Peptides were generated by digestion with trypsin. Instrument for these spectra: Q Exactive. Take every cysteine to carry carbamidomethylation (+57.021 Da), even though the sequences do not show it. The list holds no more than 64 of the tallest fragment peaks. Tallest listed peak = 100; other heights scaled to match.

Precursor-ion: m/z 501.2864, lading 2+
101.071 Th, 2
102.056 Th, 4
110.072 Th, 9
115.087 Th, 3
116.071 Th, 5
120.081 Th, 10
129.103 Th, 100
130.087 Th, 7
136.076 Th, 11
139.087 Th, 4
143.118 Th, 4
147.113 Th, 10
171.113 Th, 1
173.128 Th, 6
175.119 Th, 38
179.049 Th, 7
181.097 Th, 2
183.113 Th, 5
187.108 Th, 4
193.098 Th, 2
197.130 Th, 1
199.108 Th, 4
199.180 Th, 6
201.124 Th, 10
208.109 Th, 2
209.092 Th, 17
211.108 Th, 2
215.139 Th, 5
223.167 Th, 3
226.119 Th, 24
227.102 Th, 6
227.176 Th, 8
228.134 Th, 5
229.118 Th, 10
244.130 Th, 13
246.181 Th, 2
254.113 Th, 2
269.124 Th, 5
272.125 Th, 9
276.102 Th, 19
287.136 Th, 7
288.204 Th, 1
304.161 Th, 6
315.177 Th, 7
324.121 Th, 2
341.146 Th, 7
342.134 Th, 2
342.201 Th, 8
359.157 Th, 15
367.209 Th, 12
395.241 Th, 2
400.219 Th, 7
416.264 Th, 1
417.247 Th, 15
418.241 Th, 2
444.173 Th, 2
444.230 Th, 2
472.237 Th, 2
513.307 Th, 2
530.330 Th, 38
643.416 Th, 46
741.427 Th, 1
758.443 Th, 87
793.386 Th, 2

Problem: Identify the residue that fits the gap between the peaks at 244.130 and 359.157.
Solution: The peaks are 115.027 apart, matching aspartate (D) with residue mass 115.027.

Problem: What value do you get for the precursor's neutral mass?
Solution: Using (m/z − 1.00728) × 2, the mass is 1000.558 Da.

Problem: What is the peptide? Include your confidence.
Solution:
#1 DKDILLER, 99%

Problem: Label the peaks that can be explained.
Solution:
m/z 102.056: E immonium
m/z 175.119: y1
m/z 199.180: IL-CO internal
m/z 201.124: DI-CO internal
m/z 226.119: b2-H2O
m/z 227.102: b2-NH3
m/z 227.176: IL internal
m/z 229.118: DI internal
m/z 244.130: b2
m/z 287.136: y2-NH3
m/z 304.161: y2
m/z 341.146: b3-H2O
m/z 342.134: b3-NH3
m/z 342.201: DIL internal
m/z 359.157: b3
m/z 400.219: y3-NH3
m/z 417.247: y3
m/z 472.237: b4
m/z 513.307: y4-NH3
m/z 530.330: y4
m/z 643.416: y5
m/z 758.443: y6

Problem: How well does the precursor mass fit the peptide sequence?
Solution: The deviation from the calculated m/z of 501.2849 is +2.9 ppm.